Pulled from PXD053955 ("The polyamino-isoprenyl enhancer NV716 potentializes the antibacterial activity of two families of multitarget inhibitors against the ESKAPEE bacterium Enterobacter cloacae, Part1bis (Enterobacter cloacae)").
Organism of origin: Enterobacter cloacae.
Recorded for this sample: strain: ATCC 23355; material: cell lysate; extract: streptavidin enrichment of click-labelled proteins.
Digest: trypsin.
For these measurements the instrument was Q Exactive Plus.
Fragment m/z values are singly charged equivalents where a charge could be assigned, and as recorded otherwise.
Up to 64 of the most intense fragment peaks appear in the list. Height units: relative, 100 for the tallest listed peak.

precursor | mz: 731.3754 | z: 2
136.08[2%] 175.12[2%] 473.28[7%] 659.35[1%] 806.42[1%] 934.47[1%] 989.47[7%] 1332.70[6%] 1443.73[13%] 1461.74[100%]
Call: ERELQFADLQGR
Estimated confidence: 0.99
Modifications: none | Formula: C62H100N20O21 | Explained intensity: 89% | Bonds covered: 6 of 11 | Protein: Formate acetyltransferase (pflB, A0A4Q2E9X4) | Residues: 200-211 | Taxon: Enterobacter cloacae | Observed mass: 1460.736 Da
What each peak is:
* 175.12 = y1
* 473.28 = y4
* 659.35 = y6
* 806.42 = y7
* 934.47 = y8
* 1332.70 = y11
* 989.47 = b8
* 1461.74 = precursor